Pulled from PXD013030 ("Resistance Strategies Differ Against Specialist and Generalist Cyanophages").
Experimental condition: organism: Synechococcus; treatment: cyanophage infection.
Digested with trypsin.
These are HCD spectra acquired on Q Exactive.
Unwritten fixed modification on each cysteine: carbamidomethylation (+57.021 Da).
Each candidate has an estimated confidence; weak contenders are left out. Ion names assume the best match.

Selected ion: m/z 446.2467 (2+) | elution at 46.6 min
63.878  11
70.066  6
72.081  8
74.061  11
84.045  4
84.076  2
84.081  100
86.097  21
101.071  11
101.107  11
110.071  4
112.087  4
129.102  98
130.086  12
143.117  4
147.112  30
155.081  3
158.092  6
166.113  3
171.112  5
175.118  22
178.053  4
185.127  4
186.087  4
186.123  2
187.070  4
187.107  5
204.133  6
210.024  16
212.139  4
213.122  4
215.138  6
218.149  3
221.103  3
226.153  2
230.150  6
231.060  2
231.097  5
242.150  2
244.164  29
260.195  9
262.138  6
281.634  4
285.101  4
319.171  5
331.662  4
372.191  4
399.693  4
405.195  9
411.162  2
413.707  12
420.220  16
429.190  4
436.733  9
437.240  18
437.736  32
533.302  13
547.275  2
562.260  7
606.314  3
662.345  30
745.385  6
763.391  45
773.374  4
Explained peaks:
- 175.118: y1 +R
- 319.171: y3 +GS
- 420.220: y4 +T
- 533.302: y5 +I
- 662.345: y6 +E
- 763.391: y7 +T
- 230.150: b2 +KT
- 158.092: y1-NH3
- 745.385: y7-H2O
- 212.139: b2-H2O
- 213.122: b2-NH3
- 101.107: a1
- 437.240: precursor-H2O(2+)
- 437.736: precursor-NH3(2+)
- 74.061: T immonium
- 84.045: E-H2O immonium
- 84.081: K-NH3 immonium
- 86.097: L/I immonium
- 112.087: R-NH3 immonium
Sequence: KTEITGSR 99%
Calculated mass: 890.4821 Da
Intensity explained: 49%
Cleavages seen: 6 of 7
Measured neutral mass: 890.479 Da